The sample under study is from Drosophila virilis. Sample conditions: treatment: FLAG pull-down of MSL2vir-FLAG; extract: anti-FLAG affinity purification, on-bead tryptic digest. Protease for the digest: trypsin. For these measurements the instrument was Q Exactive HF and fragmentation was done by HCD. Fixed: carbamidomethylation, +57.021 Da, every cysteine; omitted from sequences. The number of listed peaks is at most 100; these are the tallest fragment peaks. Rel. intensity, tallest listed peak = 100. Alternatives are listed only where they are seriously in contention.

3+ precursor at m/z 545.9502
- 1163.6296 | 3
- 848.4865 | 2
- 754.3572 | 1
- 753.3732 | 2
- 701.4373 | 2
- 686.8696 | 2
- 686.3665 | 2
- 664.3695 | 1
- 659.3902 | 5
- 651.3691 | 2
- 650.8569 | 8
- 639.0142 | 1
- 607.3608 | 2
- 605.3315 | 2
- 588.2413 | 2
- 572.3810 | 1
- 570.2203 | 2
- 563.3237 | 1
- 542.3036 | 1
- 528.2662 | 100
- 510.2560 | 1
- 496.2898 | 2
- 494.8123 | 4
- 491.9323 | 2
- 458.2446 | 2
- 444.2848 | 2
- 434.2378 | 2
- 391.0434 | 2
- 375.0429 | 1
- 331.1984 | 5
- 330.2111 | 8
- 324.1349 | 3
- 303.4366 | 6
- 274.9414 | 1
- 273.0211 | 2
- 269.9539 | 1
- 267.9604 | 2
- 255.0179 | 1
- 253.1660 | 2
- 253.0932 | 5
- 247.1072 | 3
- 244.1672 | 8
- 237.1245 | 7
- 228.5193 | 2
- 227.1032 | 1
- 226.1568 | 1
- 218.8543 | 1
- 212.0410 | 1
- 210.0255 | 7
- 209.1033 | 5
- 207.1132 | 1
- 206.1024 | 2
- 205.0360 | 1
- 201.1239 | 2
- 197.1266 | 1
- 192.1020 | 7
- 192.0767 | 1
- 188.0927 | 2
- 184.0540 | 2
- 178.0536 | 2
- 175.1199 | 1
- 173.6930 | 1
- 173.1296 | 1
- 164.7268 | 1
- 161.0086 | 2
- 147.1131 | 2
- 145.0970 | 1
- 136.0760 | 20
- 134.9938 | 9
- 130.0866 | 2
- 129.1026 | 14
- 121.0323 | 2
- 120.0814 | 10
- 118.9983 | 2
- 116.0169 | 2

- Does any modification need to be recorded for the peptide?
  Nope.

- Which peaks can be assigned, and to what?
  m/z 136.0760: imm(Y)
m/z 129.1026: y1-H2O
m/z 120.0814: imm(F)
m/z 244.1672: y2
m/z 650.8569: y11++
m/z 237.1245: a2
m/z 331.1984: y3
m/z 247.1072: b2-H2O
m/z 1163.6296: y10
m/z 147.1131: y1
m/z 444.2848: y4
m/z 848.4865: y7
m/z 434.2378: y11+++
m/z 686.8696: y12++ 13C
m/z 130.0866: y1-NH3
m/z 686.3665: y12++
m/z 588.2413: b5
m/z 570.2203: b5-H2O
m/z 572.3810: y5
m/z 226.1568: y2-H2O

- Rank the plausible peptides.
  YTAHDISFEKLSPK (very strong)